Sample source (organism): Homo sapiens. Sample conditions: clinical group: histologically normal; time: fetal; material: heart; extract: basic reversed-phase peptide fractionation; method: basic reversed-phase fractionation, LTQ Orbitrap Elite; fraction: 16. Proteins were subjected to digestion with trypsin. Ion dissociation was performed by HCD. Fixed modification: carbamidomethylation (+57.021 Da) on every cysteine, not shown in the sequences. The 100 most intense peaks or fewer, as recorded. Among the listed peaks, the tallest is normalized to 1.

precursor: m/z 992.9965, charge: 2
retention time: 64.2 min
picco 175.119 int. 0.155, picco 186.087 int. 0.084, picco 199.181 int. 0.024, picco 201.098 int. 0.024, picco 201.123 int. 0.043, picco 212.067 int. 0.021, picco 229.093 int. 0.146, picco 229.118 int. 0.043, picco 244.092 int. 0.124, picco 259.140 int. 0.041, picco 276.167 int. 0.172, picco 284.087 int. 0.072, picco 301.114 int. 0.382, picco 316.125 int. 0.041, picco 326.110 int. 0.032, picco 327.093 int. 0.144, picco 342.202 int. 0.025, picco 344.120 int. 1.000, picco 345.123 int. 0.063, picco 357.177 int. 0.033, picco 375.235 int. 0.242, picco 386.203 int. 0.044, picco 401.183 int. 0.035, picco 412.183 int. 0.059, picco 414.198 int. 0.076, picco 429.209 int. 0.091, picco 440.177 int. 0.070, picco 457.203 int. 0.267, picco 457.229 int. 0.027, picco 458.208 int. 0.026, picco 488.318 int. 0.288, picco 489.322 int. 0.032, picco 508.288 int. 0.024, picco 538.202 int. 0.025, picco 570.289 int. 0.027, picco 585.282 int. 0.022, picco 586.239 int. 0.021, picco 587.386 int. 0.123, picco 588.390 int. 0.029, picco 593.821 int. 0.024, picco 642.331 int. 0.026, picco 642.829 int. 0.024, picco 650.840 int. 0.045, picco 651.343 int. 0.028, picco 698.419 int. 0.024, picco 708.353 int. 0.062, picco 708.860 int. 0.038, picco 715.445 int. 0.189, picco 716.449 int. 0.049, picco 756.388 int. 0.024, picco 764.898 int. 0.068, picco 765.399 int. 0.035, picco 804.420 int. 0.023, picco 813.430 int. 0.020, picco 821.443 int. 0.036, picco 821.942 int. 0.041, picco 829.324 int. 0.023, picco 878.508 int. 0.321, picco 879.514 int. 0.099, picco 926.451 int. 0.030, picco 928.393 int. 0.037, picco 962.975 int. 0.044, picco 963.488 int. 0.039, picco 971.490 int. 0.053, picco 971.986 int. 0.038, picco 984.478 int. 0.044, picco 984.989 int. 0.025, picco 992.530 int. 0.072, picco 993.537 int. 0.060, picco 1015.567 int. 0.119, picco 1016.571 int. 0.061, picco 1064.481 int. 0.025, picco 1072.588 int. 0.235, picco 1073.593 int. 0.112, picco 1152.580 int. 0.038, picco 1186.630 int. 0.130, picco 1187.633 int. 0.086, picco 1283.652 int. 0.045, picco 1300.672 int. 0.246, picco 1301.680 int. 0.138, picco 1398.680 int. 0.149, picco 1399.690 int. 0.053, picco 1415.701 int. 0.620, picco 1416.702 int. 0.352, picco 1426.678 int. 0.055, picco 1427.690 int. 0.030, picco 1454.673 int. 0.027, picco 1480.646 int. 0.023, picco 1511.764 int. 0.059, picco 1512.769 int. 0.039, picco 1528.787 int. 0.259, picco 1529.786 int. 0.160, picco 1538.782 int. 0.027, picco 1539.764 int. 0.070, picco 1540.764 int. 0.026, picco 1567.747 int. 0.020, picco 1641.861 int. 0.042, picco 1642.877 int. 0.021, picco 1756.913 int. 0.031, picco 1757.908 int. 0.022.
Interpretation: (+43.01)-GQDLIDNNGHYQVIVTR
Chance of being right: 99%
Other contenders: none in contention
Modifications: carbamylation on the N-terminus; Molecular formula: C84H133N27O29; Calculated mass: 1983.9763 Da; Error: +1.1 ppm; Cleavages seen: 15 of 16; Protein match: Titin (TTN, Q8WZ42); Location: 31991-32007; Organism: Homo sapiens; Precursor neutral mass: 1983.978 Da; Residues whose order the peaks leave open: G1-Q2
Fragment annotation: {"175.119": "y1", "201.098": "a2", "201.123": "int. VT", "212.067": "b2-NH3", "229.093": "b2", "229.118": "int. DL", "244.092": "int. QD", "259.140": "y2-NH3", "276.167": "y2", "316.125": "a3", "326.110": "b3-H2O", "327.093": "b3-NH3", "342.202": "int. DLI", "344.120": "b3", "345.123": "b3 iso1", "357.177": "int. QDL", "375.235": "y3", "429.209": "a4", "440.177": "b4-NH3", "457.203": "b4", "457.229": "int. DLID", "458.208": "b4 iso1", "488.318": "y4", "489.322": "y4 iso1", "508.288": "y8++", "570.289": "b5", "587.386": "y5", "588.390": "y5 iso1", "593.821": "y10++", "642.331": "y11-NH3++", "642.829": "y11-NH3++ iso1", "650.840": "y11++", "651.343": "y11++ iso1", "698.419": "y6-NH3", "708.353": "y12++", "708.860": "y12++ iso1", "715.445": "y6", "716.449": "y6 iso1", "756.388": "y13-NH3++", "764.898": "y13++", "765.399": "y13++ iso1", "821.443": "y14++", "821.942": "y14++ iso1", "878.508": "y7", "879.514": "y7 iso1", "984.478": "parent-NH3++", "1015.567": "y8", "1016.571": "y8 iso1", "1072.588": "y9", "1073.593": "y9 iso1", "1186.630": "y10", "1187.633": "y10 iso1", "1283.652": "y11-NH3", "1300.672": "y11", "1301.680": "y11 iso1", "1398.680": "y12-NH3", "1399.690": "y12-NH3 iso1", "1415.701": "y12", "1416.702": "y12 iso1", "1480.646": "b13-NH3", "1511.764": "y13-NH3", "1512.769": "y13-NH3 iso1", "1528.787": "y13", "1529.786": "y13 iso1", "1641.861": "y14", "1642.877": "y14 iso1"}